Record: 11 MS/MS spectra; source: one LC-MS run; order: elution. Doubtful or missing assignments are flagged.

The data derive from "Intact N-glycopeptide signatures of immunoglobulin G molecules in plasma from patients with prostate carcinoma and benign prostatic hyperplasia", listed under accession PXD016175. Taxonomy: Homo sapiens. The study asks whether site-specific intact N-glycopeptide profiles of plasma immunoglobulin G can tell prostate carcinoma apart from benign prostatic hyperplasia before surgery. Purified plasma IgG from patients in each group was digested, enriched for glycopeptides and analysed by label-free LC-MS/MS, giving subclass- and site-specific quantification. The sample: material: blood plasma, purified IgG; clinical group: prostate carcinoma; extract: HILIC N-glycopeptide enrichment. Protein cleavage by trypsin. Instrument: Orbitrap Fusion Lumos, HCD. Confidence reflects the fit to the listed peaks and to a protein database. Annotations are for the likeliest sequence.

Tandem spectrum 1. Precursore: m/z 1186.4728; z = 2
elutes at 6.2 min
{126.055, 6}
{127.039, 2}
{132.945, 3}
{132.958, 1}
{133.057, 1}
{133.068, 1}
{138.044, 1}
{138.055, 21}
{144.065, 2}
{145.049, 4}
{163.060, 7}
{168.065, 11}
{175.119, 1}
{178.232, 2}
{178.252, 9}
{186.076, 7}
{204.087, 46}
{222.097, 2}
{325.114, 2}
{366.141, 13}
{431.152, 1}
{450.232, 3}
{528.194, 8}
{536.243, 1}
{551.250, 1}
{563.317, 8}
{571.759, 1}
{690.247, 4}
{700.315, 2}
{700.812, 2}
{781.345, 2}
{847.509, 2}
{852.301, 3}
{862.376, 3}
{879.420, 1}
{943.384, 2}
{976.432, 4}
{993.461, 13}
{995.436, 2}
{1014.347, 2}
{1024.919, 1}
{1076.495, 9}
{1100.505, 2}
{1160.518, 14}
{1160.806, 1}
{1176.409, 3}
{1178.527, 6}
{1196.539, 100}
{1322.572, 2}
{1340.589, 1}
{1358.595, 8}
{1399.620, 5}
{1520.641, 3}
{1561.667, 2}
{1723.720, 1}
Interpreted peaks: 138.055: HexNAc fragment, 144.065: HexNAc fragment, 168.065: HexNAc-2H2O, 175.119: y1, 186.076: HexNAc-H2O, 204.087: HexNAc, 366.141: HexHexNAc, 431.152: b4, 450.232: y4, 528.194: Hex2HexNAc, 563.317: y5, 700.315: Y2^2+, 700.812: Y2^2+ 13C, 781.345: Y3^2+, 879.420: y8, 943.384: Y5^2+, 993.461: Y0, 1196.539: Y1, 1399.620: Y2, 1561.667: Y3, 1723.720: Y4
Peptide: N(HexNAc2Hex6)NSDISSTR
Chance of being right: 0.90
PTMs: an N-glycan of composition HexNAc2Hex6 on N1; Precursor mass error: +1.3 ppm; Cleavages seen: 4 of 8

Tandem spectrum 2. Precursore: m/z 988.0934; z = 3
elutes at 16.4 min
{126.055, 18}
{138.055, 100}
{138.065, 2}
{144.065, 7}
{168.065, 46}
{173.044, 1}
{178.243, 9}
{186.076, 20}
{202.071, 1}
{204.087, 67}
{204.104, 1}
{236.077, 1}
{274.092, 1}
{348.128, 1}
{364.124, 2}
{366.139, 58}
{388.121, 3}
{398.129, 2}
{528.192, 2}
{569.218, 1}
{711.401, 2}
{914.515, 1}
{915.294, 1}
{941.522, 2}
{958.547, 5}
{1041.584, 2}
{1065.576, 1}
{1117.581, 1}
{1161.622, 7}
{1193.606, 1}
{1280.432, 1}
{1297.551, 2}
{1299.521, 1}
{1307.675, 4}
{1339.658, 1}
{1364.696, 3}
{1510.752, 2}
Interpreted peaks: none
Peptide: none found

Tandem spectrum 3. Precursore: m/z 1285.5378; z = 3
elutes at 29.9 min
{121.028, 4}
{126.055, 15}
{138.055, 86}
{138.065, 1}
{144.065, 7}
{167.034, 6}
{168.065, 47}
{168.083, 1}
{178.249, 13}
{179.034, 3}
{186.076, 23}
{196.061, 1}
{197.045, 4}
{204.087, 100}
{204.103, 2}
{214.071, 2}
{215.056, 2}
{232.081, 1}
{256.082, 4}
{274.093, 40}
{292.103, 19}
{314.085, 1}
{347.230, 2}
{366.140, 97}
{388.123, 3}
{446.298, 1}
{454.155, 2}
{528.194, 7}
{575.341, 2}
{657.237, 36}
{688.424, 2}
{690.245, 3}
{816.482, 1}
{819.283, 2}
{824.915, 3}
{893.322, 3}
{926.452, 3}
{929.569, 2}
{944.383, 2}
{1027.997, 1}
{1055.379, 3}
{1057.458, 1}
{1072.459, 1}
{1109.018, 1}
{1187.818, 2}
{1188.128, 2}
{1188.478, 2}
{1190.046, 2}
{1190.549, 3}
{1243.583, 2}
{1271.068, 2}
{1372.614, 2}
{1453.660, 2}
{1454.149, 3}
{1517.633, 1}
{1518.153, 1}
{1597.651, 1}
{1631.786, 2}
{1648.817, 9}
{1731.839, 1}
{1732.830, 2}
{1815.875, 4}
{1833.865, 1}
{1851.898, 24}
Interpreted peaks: 138.055: HexNAc fragment, 144.065: HexNAc fragment, 168.065: HexNAc-2H2O, 186.076: HexNAc-H2O, 204.087: HexNAc, 274.093: NeuAc-H2O, 292.103: NeuAc, 347.230: y3, 366.140: HexHexNAc, 446.298: y4, 528.194: Hex2HexNAc, 575.341: y5, 657.237: HexHexNAcNeuAc, 688.424: y6, 816.482: y7, 824.915: Y0^2+, 926.452: Y1^2+, 929.569: y8, 944.383: b8-NH3, 1027.997: Y2^2+, 1057.458: b9-NH3, 1109.018: Y3^2+, 1190.046: Y4^2+, 1190.549: Y4^2+ 13C, 1271.068: Y5^2+, 1648.817: Y0, 1851.898: Y1
Peptide: N(HexNAc4Hex5NeuAc2)TTC(cam)QDLQIEVTVK with an M+1 precursor
Chance of being right: 0.90
PTMs: an N-glycan of composition HexNAc4Hex5NeuAc2 on N1 and carbamidomethylation on C4; Cleavages seen: 6 of 13

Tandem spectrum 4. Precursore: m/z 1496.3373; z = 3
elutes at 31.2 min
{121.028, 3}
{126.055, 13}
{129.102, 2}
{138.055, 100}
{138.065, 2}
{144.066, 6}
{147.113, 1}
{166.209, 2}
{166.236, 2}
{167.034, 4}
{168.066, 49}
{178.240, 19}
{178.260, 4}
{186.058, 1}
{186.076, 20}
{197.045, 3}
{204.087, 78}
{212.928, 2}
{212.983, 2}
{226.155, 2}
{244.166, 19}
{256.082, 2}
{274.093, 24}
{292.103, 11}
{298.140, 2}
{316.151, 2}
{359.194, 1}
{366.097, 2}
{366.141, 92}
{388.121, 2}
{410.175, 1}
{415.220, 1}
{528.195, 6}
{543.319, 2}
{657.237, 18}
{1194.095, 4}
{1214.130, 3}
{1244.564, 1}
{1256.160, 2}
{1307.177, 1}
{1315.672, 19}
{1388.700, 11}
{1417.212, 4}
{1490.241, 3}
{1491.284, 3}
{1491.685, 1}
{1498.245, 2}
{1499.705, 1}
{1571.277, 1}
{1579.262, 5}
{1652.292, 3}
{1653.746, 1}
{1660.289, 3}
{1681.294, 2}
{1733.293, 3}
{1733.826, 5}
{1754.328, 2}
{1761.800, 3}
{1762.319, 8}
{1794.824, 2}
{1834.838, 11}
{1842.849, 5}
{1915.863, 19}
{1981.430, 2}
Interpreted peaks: 129.102: y1-H2O, 138.055: HexNAc fragment, 144.066: HexNAc fragment, 147.113: y1, 168.066: HexNAc-2H2O, 186.076: HexNAc-H2O, 204.087: HexNAc, 226.155: y2-H2O, 244.166: y2, 274.093: NeuAc-H2O, 292.103: NeuAc, 298.140: b3-H2O, 316.151: b3, 359.194: y3, 366.141: HexHexNAc, 415.220: internal DSLV, 528.195: Hex2HexNAc, 543.319: y5, 657.237: HexHexNAcNeuAc, 1214.130: Y0^2+, 1315.672: Y1^2+, 1388.700: Y1+Fuc^2+, 1417.212: Y2^2+, 1490.241: Y2+Fuc^2+, 1498.245: Y3^2+, 1579.262: Y4^2+, 1660.289: Y5^2+
Peptide: LDSLVAQQLQSKN(HexNAc4Hex5Fuc1NeuAc1)EC(cam)GILADPK
Chance of being right: 0.90
PTMs: an N-glycan of composition HexNAc4Hex5Fuc1NeuAc1 on N13 and carbamidomethylation on C15; Precursor mass error: +1.7 ppm; Cleavages seen: 5 of 21

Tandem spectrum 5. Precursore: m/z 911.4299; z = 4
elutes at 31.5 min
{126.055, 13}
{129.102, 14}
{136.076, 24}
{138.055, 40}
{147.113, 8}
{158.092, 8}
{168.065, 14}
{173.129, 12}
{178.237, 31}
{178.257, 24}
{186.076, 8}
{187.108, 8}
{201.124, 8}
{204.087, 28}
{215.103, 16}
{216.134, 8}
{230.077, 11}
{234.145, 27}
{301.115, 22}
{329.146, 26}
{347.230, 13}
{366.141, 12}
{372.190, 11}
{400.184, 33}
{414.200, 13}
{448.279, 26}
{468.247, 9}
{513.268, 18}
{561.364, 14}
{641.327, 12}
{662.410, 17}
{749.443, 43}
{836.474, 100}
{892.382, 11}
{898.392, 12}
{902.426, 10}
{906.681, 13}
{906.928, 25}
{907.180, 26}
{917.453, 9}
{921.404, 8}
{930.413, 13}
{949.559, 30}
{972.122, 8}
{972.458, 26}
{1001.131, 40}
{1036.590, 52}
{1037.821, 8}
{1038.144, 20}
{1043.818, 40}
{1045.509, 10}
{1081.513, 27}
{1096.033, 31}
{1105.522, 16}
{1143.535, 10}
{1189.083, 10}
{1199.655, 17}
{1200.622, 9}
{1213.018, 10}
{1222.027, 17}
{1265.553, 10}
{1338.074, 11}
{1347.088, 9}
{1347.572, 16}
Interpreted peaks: 129.102: y1-H2O, 136.076: Imm-Y, 138.055: HexNAc fragment, 147.113: y1, 168.065: HexNAc-2H2O, 186.076: HexNAc-H2O, 204.087: HexNAc, 366.141: HexHexNAc, 448.279: y4, 513.268: Y2+Fuc^4+, 662.410: y6, 749.443: Y0^2+, 836.474: b7, 949.559: b8, 1036.590: y9, 1199.655: y10
Peptide: KGLYIFNLTSLTK plus an N-glycan near 2143 Da; its composition is open, taking the precursor as the M+2 isotope peak
Chance of being right: 0.90

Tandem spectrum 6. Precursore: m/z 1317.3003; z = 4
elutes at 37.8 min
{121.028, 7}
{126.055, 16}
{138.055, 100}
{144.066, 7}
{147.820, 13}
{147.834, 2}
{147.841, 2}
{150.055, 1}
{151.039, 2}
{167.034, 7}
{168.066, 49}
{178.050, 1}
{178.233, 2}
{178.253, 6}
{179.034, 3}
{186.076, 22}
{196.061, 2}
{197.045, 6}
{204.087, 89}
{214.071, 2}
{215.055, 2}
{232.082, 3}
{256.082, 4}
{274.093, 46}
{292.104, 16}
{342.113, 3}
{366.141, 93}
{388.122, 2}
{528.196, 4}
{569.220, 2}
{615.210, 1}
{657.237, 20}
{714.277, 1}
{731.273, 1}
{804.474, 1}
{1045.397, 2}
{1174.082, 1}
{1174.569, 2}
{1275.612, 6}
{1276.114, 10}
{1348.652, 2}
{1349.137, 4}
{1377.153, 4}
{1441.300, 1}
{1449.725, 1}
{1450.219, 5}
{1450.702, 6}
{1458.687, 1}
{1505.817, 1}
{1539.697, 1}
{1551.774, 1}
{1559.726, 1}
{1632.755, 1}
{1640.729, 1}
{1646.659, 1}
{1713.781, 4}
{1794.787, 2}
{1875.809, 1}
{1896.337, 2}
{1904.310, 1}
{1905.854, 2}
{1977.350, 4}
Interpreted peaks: 138.055: HexNAc fragment, 144.066: HexNAc fragment, 168.066: HexNAc-2H2O, 186.076: HexNAc-H2O, 204.087: HexNAc, 274.093: NeuAc-H2O, 292.104: NeuAc, 342.113: y2, 366.141: HexHexNAc, 528.196: Hex2HexNAc, 615.210: y5, 657.237: HexHexNAcNeuAc, 714.277: y6, 804.474: b8, 1045.397: y9, 1174.082: Y0^2+, 1275.612: Y1^2+, 1276.114: Y1^2+ 13C, 1348.652: Y1+Fuc^2+, 1377.153: Y2^2+
Peptide: LAGKPTHVN(HexNAc6Hex6Fuc1NeuAc2)VSVVMAEVDGTC(cam)Y
Chance of being right: 0.90
PTMs: an N-glycan of composition HexNAc6Hex6Fuc1NeuAc2 on N9 and carbamidomethylation on C21; Precursor mass error: -0.9 ppm; Cleavages seen: 5 of 21

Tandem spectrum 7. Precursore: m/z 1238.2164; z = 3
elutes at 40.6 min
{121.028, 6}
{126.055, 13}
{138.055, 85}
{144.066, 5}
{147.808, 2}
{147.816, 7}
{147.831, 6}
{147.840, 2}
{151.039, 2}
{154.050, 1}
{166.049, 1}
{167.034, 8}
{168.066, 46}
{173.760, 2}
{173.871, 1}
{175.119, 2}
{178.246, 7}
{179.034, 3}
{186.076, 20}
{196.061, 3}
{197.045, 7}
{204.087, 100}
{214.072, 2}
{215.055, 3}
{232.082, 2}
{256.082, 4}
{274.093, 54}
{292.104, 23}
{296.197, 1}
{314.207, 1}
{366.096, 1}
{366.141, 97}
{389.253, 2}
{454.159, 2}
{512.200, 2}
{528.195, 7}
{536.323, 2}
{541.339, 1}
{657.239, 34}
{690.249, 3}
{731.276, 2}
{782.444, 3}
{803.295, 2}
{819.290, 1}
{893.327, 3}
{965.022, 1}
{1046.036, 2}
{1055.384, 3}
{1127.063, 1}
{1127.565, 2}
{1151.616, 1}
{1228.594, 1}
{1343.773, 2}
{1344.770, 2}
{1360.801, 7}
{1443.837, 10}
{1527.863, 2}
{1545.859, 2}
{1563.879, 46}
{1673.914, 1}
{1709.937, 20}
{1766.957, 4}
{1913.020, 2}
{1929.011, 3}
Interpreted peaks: 138.055: HexNAc fragment, 144.066: HexNAc fragment, 168.066: HexNAc-2H2O, 175.119: y1, 186.076: HexNAc-H2O, 204.087: HexNAc, 274.093: NeuAc-H2O, 292.104: NeuAc, 296.197: b3-H2O, 314.207: b3, 366.141: HexHexNAc, 389.253: y3, 512.200: HexHexNAcFuc, 528.195: Hex2HexNAc, 536.323: y4, 541.339: b5, 657.239: HexHexNAcNeuAc, 782.444: Y1^2+, 965.022: Y3^2+, 1046.036: Y4^2+, 1127.063: Y5^2+, 1127.565: Y5^2+ 13C, 1360.801: Y0, 1563.879: Y1, 1709.937: Y1+Fuc, 1766.957: Y2, 1913.020: Y2+Fuc, 1929.011: Y3
Peptide: VITVQVAN(HexNAc4Hex5Fuc1NeuAc2)FTLR with an M+1 precursor
Chance of being right: 0.90
PTMs: an N-glycan of composition HexNAc4Hex5Fuc1NeuAc2 on N8; Cleavages seen: 5 of 11

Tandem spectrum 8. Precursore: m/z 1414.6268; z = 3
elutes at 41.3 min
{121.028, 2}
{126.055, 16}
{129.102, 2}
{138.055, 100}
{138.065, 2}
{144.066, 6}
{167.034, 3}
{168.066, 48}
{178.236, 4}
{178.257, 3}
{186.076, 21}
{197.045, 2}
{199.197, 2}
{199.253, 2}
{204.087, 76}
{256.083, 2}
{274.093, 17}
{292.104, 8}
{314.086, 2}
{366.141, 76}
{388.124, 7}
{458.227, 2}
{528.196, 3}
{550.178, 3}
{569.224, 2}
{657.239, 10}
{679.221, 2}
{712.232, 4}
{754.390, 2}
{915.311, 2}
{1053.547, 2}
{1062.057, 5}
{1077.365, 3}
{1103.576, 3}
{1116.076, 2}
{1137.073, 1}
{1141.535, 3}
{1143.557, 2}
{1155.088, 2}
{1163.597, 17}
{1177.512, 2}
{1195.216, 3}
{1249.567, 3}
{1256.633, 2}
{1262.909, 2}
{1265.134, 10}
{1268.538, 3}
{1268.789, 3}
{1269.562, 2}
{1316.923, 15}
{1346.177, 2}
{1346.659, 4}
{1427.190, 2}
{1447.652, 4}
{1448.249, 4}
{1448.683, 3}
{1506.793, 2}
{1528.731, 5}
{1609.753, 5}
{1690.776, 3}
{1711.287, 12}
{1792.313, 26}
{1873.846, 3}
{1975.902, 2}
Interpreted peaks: 129.102: y1-H2O, 138.055: HexNAc fragment, 144.066: HexNAc fragment, 168.066: HexNAc-2H2O, 186.076: HexNAc-H2O, 204.087: HexNAc, 274.093: NeuAc-H2O, 292.104: NeuAc, 366.141: HexHexNAc, 458.227: b4, 528.196: Hex2HexNAc, 657.239: HexHexNAcNeuAc, 754.390: y6, 1062.057: Y0^2+, 1143.557: b10, 1163.597: Y1^2+, 1256.633: b11, 1265.134: Y2^2+, 1346.177: Y3^2+, 1427.190: Y4^2+, 1506.793: b13
Peptide: VDKDLQSLEDILHQVEN(HexNAc5Hex5NeuAc1)K with an M+2 precursor
Chance of being right: 0.90
PTMs: an N-glycan of composition HexNAc5Hex5NeuAc1 on N17; Cleavages seen: 5 of 17

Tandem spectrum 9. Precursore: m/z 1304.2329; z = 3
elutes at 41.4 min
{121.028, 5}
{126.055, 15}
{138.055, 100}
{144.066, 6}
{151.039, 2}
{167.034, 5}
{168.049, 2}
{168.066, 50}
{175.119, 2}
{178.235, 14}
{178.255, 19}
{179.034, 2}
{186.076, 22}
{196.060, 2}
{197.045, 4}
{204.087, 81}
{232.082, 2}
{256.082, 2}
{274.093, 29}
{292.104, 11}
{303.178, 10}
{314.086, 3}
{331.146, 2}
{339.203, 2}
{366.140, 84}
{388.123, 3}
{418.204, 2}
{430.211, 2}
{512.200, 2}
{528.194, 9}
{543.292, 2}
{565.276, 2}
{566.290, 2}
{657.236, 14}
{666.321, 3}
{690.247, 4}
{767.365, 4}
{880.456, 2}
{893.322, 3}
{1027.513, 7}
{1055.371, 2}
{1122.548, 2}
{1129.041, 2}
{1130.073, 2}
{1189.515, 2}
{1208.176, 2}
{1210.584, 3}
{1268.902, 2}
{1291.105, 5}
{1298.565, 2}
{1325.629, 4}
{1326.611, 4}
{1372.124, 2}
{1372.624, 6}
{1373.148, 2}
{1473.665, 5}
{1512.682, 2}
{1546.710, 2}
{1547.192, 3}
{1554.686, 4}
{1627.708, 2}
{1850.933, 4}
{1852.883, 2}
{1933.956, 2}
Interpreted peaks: 138.055: HexNAc fragment, 144.066: HexNAc fragment, 168.066: HexNAc-2H2O, 175.119: y1, 186.076: HexNAc-H2O, 204.087: HexNAc, 274.093: NeuAc-H2O, 292.104: NeuAc, 303.178: y3, 331.146: b3, 366.140: HexHexNAc, 418.204: y4, 430.211: b4, 512.200: HexHexNAcFuc, 528.194: Hex2HexNAc, 543.292: b5, 565.276: y5, 657.236: HexHexNAcNeuAc, 666.321: y6, 767.365: y7, 880.456: y8, 1027.513: Y1^2+, 1122.548: y11, 1129.041: Y2^2+, 1291.105: Y4^2+, 1372.124: Y5^2+, 1372.624: Y5^2+ 13C, 1850.933: Y0
Peptide: GLC(cam)VLSVGAN(HexNAc4Hex5Fuc1NeuAc1)LTTFDGAR
Chance of being right: 0.90
PTMs: carbamidomethylation on C3 and an N-glycan of composition HexNAc4Hex5Fuc1NeuAc1 on N10; Precursor mass error: +1.6 ppm; Cleavages seen: 11 of 17

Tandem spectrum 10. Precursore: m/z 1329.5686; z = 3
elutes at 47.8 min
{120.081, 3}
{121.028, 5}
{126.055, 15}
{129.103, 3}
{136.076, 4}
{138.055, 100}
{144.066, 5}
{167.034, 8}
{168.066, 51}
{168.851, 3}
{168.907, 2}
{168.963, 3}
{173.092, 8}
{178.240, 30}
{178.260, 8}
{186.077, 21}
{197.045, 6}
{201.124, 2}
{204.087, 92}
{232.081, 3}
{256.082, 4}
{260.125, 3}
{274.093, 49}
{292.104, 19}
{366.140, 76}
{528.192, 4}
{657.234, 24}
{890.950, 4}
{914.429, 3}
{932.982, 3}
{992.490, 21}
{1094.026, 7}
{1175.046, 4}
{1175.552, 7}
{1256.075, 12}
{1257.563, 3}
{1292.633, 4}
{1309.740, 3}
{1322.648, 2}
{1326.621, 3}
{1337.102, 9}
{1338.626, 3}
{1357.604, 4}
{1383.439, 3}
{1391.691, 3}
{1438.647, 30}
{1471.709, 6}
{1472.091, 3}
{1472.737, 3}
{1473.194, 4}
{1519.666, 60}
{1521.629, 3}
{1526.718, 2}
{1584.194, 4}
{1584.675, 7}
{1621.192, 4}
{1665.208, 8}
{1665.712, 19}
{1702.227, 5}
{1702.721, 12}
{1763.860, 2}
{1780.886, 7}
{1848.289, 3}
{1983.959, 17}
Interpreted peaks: 129.103: y1-H2O, 138.055: HexNAc fragment, 144.066: HexNAc fragment, 168.066: HexNAc-2H2O, 186.077: HexNAc-H2O, 201.124: a2, 204.087: HexNAc, 274.093: NeuAc-H2O, 292.104: NeuAc, 366.140: HexHexNAc, 528.192: Hex2HexNAc, 657.234: HexHexNAcNeuAc, 890.950: Y0^2+, 914.429: b8, 992.490: Y1^2+, 1094.026: Y2^2+, 1175.046: Y3^2+, 1175.552: Y3^2+ 13C, 1256.075: Y4^2+, 1292.633: b11, 1337.102: Y5^2+, 1391.691: b12, 1780.886: Y0, 1983.959: Y1
Peptide: DLQSLEDILHQVEN(HexNAc4Hex5NeuAc2)K with an M+1 precursor
Chance of being right: 0.90
PTMs: an N-glycan of composition HexNAc4Hex5NeuAc2 on N14; Cleavages seen: 3 of 14

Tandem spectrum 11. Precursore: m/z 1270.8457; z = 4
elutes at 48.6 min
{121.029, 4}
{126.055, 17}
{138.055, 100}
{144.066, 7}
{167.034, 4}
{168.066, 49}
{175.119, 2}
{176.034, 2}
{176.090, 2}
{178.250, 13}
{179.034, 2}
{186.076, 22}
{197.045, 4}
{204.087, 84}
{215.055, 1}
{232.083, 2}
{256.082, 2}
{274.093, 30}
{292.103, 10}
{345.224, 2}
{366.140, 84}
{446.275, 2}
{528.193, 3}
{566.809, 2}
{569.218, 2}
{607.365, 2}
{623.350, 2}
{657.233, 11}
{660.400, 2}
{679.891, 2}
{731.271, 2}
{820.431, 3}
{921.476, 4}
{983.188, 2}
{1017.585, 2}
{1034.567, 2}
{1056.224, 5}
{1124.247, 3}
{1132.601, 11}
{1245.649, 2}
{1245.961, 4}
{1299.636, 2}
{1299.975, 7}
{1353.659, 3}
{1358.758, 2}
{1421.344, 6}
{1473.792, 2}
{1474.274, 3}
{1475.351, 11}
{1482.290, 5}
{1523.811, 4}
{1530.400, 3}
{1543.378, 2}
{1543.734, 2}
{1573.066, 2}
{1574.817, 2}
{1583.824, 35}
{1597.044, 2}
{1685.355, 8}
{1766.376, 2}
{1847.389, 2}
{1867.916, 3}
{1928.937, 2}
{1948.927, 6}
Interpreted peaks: 138.055: HexNAc fragment, 144.066: HexNAc fragment, 168.066: HexNAc-2H2O, 175.119: y1, 186.076: HexNAc-H2O, 204.087: HexNAc, 274.093: NeuAc-H2O, 292.103: NeuAc, 345.224: y3, 366.140: HexHexNAc, 446.275: y4, 528.193: Hex2HexNAc, 566.809: b10^2+, 607.365: b5, 623.350: b11^2+, 657.233: HexHexNAcNeuAc, 660.400: y6, 679.891: b12^2+, 820.431: y7, 921.476: y8, 1017.585: b9, 1034.567: y9, 1056.224: Y1^3+, 1132.601: b10, 1358.758: b12, 1482.290: Y0^2+, 1583.824: Y1^2+, 1685.355: Y2^2+, 1766.376: Y3^2+
Peptide: LSLHRPALEDLLLGSEAN(HexNAc5Hex5NeuAc1)LTC(cam)TLTGLR
Chance of being right: 0.90
PTMs: an N-glycan of composition HexNAc5Hex5NeuAc1 on N18 and carbamidomethylation on C21; Precursor mass error: +1.2 ppm; Cleavages seen: 12 of 26